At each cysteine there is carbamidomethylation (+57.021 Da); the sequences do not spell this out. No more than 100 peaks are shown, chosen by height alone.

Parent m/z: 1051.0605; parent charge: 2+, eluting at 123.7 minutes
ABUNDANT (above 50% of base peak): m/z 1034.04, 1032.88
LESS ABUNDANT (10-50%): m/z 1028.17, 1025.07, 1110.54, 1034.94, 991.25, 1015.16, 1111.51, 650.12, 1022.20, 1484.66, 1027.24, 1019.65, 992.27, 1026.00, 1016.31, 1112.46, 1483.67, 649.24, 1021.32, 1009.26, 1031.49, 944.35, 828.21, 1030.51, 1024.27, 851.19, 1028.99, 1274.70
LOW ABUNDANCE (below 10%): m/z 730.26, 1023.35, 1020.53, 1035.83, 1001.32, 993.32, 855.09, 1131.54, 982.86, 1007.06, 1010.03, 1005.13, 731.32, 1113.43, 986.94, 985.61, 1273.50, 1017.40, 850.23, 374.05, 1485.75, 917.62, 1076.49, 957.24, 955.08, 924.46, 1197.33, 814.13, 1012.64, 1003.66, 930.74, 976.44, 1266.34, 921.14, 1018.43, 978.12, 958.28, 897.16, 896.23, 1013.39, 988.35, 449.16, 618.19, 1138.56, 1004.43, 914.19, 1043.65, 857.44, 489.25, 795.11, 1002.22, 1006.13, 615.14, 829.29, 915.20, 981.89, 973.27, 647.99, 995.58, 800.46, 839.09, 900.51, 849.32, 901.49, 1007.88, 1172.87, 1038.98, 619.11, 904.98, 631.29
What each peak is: 730.26 y6; 900.51 y8 +AV; 1013.39 y9 +I; 1110.54 y10 +P; 1273.50 y11 +Y; 1483.67 y13 +PL; 374.05 b3 +(ac)-SMI; 618.19 b5 +DE; 828.21 b7 +PL; 991.25 b8 +Y; 1484.66 b13; 973.27 b8-H2O; 992.27 b8+i; 1111.51 y10+i; 1485.75 b13+i
Match: (ac)-SMIDEPLYPIAVLIDELK (confidence 90%)
Modifications: acetylation on the N-terminus; Elemental formula: C97H157N19O30S; Error: +0.0 ppm; Explained intensity: 18%; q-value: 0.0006; Neutral mass: 2100.106 Da; Residues whose order the peaks leave open: S1-I3, D4-E5, P6-L7, A11-V12, I14-K18

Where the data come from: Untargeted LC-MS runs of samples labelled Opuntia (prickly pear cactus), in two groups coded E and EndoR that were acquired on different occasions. enzyme=trypsin. Tandem mass spectra were obtained by CID. The fragment scans are low resolution (about ±0.5 m/z).